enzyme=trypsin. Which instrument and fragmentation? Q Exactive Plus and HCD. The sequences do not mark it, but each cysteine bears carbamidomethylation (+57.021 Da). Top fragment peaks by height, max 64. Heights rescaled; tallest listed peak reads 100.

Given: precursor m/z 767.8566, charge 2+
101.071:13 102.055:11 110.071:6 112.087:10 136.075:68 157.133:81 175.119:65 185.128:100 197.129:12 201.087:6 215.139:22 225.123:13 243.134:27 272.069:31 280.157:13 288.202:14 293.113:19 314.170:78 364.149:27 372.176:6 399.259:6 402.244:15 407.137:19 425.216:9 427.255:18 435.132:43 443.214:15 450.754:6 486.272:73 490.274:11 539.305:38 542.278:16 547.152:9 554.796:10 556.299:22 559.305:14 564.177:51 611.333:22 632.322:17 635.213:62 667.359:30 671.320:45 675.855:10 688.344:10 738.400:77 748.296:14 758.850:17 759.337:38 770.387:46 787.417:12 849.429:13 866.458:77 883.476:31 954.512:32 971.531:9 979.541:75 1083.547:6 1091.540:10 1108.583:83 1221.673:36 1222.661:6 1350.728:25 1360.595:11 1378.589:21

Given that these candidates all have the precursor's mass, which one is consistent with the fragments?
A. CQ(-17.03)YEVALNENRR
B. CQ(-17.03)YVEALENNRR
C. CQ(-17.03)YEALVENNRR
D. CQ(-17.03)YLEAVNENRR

C, sequence CQ(-17.03)YEALVENNRR.

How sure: 90%
Annotation:
m/z 102.055: Imm-E
m/z 112.087: Imm-R-NH3
m/z 136.075: Imm-Y
m/z 157.133: int AL-CO
m/z 175.119: y1
m/z 185.128: int AL
m/z 201.087: int EA
m/z 272.069: b2
m/z 293.113: int YE
m/z 314.170: int EAL
m/z 364.149: int YEA
m/z 407.137: a3
m/z 427.255: y3-H2O
m/z 435.132: b3
m/z 450.754: y7++
m/z 486.272: y8++
m/z 542.278: y4-NH3
m/z 547.152: b4-NH3
m/z 559.305: y4
m/z 564.177: b4
m/z 632.322: y10++
m/z 635.213: b5
m/z 671.320: y5-NH3
m/z 688.344: y5
m/z 748.296: b6
m/z 758.850: precursor-H2O++
m/z 759.337: precursor-NH3++
m/z 770.387: y6-NH3
m/z 787.417: y6
m/z 883.476: y7-NH3
m/z 954.512: y8-NH3
m/z 971.531: y8
m/z 1083.547: y9-NH3
m/z 1360.595: b11